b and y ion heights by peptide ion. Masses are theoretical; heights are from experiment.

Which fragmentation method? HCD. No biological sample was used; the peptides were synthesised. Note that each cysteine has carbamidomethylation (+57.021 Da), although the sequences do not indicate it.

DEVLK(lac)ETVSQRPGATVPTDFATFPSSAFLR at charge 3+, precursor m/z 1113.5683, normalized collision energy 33
175.119 31 y1
245.077 57 b2
288.203 12 y2
329.176 3 b5^2+
344.145 59 b3
457.229 14 b4
657.345 12 b5
680.373 5 y6
777.425 89 y7
778.891 9 y14^2+
786.388 8 b6
887.436 5 b7
924.494 43 y8
940.492 4 b17^2+
1025.542 49 y9
1069.555 31 y20^2+
1096.579 32 y10
1133.584 16 y21^2+
1177.100 84 y22^2+
1226.635 28 y23^2+
1243.647 45 y11
1277.158 61 y24^2+
1341.680 81 y25^2+
1357.696 29 b11
1358.674 23 y12
1441.738 54 y26^2+
1459.722 12 y13
1498.280 19 y27^2+
1547.814 4 y28^2+
1556.774 100 y14
1683.855 8 b15
1782.923 23 b16
1982.002 6 y19

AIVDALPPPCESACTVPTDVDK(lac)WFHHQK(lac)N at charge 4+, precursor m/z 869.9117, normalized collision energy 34
185.128 48 b2
284.197 12 b3
333.177 19 y2
399.224 29 b4
461.235 6 y3
470.261 85 b5
583.345 33 b6
598.294 31 y4
599.285 15 y13^3+
634.812 8 y8^2+
680.398 5 b7
735.353 32 y5
741.860 8 y10^2+
882.422 38 y6
898.424 100 y13^2+
947.958 12 y14^2+
965.434 5 y23^3+
1068.501 27 y7
1268.617 22 y8
1383.644 21 y9
1482.712 10 y10
1539.708 10 y25^2+
1778.845 7 b17
1795.840 31 y13

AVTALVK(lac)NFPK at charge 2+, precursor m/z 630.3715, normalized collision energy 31
147.113 46 y1
171.113 83 b2
244.166 70 y2
272.160 43 b3
343.198 37 b4
391.234 24 y3
402.734 3 y6^2+
456.282 22 b5
459.276 13 y7^2+
494.795 6 y8^2+
505.277 29 y4
545.319 3 y9^2+
555.350 5 b6
557.319 4 b10^2+
705.393 72 y5
755.466 4 b7
804.461 100 y6
917.545 62 y7
988.583 20 y8
1016.578 3 b9
1089.630 45 y9
1188.699 1 y10

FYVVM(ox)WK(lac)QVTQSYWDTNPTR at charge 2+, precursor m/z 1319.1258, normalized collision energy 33
175.119 21 y1
509.276 100 b4
1042.507 24 b7
1170.565 43 b8
1934.915 46 b14